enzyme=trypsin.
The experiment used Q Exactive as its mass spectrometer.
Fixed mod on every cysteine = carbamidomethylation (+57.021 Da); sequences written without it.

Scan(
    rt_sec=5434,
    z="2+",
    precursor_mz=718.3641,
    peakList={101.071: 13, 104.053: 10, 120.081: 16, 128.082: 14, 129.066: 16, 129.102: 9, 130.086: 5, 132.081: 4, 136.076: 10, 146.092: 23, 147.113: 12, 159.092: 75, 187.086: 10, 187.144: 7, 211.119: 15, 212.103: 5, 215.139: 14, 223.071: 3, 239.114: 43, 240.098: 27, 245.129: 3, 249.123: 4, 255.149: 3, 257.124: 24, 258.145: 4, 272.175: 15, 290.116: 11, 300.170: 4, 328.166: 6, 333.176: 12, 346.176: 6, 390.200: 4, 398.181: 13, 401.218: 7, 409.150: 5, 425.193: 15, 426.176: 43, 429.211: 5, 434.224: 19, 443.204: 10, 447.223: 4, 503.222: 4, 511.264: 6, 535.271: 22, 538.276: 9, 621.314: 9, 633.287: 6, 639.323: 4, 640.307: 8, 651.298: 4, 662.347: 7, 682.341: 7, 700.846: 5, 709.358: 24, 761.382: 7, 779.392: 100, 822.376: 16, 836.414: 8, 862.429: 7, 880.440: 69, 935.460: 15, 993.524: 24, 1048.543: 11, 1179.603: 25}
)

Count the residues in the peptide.
Peptide length = 12 residues.

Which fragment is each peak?
147.113 is y1 +K, 333.176 is y3 +GE, 434.224 is y4 +T, 535.271 is y5 +T, 682.341 is y6 +F, 779.392 is y7 +P, 390.200 is y7(2+), 880.440 is y8 +T, 993.524 is y9 +I, 1179.603 is y10 +W, 257.124 is b2 +QQ, 443.204 is b3 +W, 129.102 is y1-H2O, 130.086 is y1-NH3, 258.145 is y2-H2O, 761.382 is y7-H2O, 862.429 is y8-H2O, 239.114 is b2-H2O, 240.098 is b2-NH3, 425.193 is b3-H2O, 426.176 is b3-NH3, 538.276 is b4-H2O, 639.323 is b5-H2O, 640.307 is b5-NH3, 101.071 is a1, 709.358 is p-H2O(2+), 187.144 is internal IT-CO, 215.139 is internal IT, 245.129 is internal PF, 249.123 is internal FT, 272.175 is internal WI-CO, 300.170 is internal WI, 328.166 is internal TPF-H2O, 346.176 is internal TPF, 401.218 is internal WIT, 447.223 is internal TPFT, 633.287 is internal PFTTGE, 120.081 is imm(F), 159.092 is imm(W)

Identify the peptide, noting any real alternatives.
QQWITPFTTGEK
Confidence: 99%

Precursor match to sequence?
Expected m/z 718.3644; deviation -0.5 ppm.

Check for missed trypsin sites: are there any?
Zero.

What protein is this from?
Short-chain specific acyl-CoA dehydrogenase, mitochondrial (acads, A0A8C4H9R0), residues 147 to 158.

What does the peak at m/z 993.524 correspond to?
m/z 993.524 is assigned as y9, that is, the last 9 residues (ITPFTTGEK), charge 1+.